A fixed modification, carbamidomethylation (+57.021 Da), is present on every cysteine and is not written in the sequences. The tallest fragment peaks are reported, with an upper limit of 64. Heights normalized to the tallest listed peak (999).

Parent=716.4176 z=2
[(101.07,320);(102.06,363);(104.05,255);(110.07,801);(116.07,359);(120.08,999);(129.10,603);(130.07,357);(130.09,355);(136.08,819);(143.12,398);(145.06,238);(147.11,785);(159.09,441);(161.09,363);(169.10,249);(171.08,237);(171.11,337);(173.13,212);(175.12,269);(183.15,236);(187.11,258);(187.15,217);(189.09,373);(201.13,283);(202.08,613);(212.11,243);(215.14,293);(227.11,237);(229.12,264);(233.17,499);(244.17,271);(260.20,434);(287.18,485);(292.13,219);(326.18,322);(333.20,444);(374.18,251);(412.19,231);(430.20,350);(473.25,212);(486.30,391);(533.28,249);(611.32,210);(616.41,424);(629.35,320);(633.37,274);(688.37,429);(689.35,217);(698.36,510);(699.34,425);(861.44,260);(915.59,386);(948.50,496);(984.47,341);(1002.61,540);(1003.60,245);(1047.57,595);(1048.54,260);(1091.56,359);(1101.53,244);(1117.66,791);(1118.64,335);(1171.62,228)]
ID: SGGLDSSLVAATLLK
Est. probability: 0.99
Molecular formula: C62H110N16O22; Calculated mass: 1430.7981 Da; Error: +15.8 ppm; Share of listed intensity explained: 23%; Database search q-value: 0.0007; Protein match: Asparagine synthetase [glutamine-hydrolyzing] (ASNS, P08243); Position in protein: 258-272; Protein's organism: Homo sapiens; Precursor neutral mass: 1430.821 Da; Termini: one end was not made by the enzyme; Stretches of unproven order: S1-G2, S7-V9, A10-L13
Annotation:
y1-H2O 129.10
y1-NH3 130.09
b2 145.06
y1 147.11
b3 202.08
y2 260.20
b5-H2O 412.19
b5 430.20
y6 616.41
b8-H2O 699.34
y9 915.59
y11 1117.66

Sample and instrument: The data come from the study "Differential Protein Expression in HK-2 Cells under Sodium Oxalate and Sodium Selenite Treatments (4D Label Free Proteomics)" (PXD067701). The sample under study is from Homo sapiens. Urea lysis, FASP trypsin digestion; nanoLC (EASY nLC 1200, 30 cm C18, 150 min gradient) on Q Exactive HF-X, data-dependent acquisition, HCD top 60. Experimental condition: strain: HK-2; material: cells. Protease: trypsin. Fragmentation method: HCD.